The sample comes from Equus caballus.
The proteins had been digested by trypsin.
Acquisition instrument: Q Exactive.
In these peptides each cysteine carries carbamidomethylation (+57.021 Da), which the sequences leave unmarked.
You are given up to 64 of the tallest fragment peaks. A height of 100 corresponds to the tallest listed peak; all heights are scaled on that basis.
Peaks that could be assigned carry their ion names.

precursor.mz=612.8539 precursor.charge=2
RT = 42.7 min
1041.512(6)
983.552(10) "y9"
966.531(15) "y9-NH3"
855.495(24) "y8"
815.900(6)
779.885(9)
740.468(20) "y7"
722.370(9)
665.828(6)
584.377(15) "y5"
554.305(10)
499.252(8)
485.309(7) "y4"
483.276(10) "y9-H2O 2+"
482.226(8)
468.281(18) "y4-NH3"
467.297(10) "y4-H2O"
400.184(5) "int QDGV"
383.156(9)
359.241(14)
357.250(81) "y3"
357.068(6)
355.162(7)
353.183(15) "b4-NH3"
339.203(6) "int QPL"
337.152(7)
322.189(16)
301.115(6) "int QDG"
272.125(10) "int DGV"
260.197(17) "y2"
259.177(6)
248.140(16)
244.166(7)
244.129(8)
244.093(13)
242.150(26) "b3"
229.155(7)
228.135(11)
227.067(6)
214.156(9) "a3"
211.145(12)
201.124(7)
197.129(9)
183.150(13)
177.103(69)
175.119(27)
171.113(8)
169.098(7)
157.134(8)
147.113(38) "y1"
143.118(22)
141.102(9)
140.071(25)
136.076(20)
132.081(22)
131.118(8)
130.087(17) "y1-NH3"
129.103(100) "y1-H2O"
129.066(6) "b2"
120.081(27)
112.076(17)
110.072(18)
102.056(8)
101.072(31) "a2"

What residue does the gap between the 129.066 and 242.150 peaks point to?
A residue mass of 113.084, that of leucine or isoleucine (L/I), matches the observed gap of 113.084.

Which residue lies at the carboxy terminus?
Lysine, i.e. K.

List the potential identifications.
AGIQDGVVQPLK
Chance of being right: 99%

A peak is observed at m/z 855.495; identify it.
The ion y8 accounts for m/z 855.495: the last 8 residues (DGVVQPLK), charge 1+.

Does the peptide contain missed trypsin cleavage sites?
None were missed.